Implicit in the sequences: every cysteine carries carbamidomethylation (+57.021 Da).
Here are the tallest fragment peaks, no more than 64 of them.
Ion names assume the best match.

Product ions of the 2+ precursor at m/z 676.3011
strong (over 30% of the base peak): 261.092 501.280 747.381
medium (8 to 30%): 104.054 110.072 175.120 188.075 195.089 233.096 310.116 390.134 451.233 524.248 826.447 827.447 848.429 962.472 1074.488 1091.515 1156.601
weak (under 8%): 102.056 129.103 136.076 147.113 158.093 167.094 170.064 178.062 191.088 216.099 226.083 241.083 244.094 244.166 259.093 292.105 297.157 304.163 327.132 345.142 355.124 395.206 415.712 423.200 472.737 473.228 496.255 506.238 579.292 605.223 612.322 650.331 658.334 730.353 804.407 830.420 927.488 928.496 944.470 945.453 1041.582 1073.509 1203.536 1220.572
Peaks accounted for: {"175.12": "y1", "304.16": "y2", "451.23": "y3", "579.29": "y4", "650.33": "y5", "747.38": "y6", "848.43": "y7", "962.47": "y8", "1091.52": "y9", "1220.57": "y10", "261.09": "b2", "390.13": "b3", "605.22": "b5", "158.09": "y1-NH3", "730.35": "y6-NH3", "830.42": "y7-H2O", "415.71": "y7-H2O++", "944.47": "y8-H2O", "945.45": "y8-NH3", "472.74": "y8-H2O++", "473.23": "y8-NH3++", "1073.51": "y9-H2O", "1074.49": "y9-NH3", "1203.54": "y10-NH3", "233.10": "a2", "216.10": "internal-NT", "226.08": "internal-EN-H2O", "241.08": "internal-EE-H2O", "244.09": "internal-EN", "259.09": "internal-EE", "297.16": "internal-PAQ", "327.13": "internal-ENT-H2O", "345.14": "internal-ENT", "102.06": "immonium E", "104.05": "immonium M"}
Rank 1: MEENTPAQFER - 99%
Chemical formula: C56H86N16O21S
Theoretical neutral mass: 1350.5874 Da
Precursor error: +0.2 ppm
Share of listed intensity explained: 58%
Bond coverage: 10 of 10
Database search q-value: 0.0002
Organism: Streptomyces rimosus
Order not fixed by the main ion series: none

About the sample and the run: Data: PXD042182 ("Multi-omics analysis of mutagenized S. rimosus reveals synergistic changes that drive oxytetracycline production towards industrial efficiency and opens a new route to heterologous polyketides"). Species: Streptomyces rimosus subsp. rimosus. Recorded for this sample: material: cells. For digestion, trypsin was used. Which instrument? Q Exactive HF. Charge deconvolution was applied to those fragments whose charge was readable.